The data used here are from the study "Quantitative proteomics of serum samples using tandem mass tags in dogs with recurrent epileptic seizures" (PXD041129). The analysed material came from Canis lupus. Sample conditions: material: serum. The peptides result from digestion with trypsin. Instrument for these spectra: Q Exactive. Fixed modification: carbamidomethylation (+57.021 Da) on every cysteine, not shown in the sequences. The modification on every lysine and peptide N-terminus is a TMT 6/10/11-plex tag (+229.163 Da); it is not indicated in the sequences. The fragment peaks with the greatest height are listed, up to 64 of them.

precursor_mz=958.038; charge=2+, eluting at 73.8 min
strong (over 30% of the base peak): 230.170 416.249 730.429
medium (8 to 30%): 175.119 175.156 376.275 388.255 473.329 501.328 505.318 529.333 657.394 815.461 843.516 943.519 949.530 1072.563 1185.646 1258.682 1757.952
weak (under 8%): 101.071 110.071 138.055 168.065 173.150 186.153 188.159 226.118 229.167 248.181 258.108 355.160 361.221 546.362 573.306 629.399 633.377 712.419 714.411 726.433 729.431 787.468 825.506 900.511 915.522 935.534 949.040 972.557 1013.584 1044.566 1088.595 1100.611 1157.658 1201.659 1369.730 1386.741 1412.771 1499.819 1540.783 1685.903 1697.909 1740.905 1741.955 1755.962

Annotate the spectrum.
376.28: y1 +K
505.32: y2 +E
633.38: y3 +Q
730.43: y4 +P
843.52: y5 +L
972.56: y6 +E
1100.61: y7 +Q
1201.66: y8 +T
1258.68: y9 +G
1386.74: y10 +Q
1499.82: y11 +L
416.25: b1 +W
529.33: b2 +L
657.39: b3 +Q
714.41: b4 +G
815.46: b5 +T
943.52: b6 +Q
1072.56: b7 +E
1185.65: b8 +L
712.42: y4-18
825.51: y5-18
388.26: a1
629.40: a3
787.47: a5
915.52: a6
1044.57: a7
1157.66: a8
949.04: p-18^2+
949.53: p-17^2+
226.12: int. PQ
258.11: int. QE
355.16: int. PQE
101.07: imm. Q
230.17: tag ion

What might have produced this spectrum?
* WLQGTQELPQEK, probability 99%

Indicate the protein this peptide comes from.
Ig-like domain-containing protein (A0A8C0Q611), residues 364 to 375 (other genes whose proteins hold it: 9).

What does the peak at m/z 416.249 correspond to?
The m/z 416.249 peak is b1, meaning the first residue (W), charge 1+.

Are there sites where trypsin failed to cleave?
There are none.

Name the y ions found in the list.
y1, y2, y3, y4, y5, y6, y7, y8, y9, y10 and y11.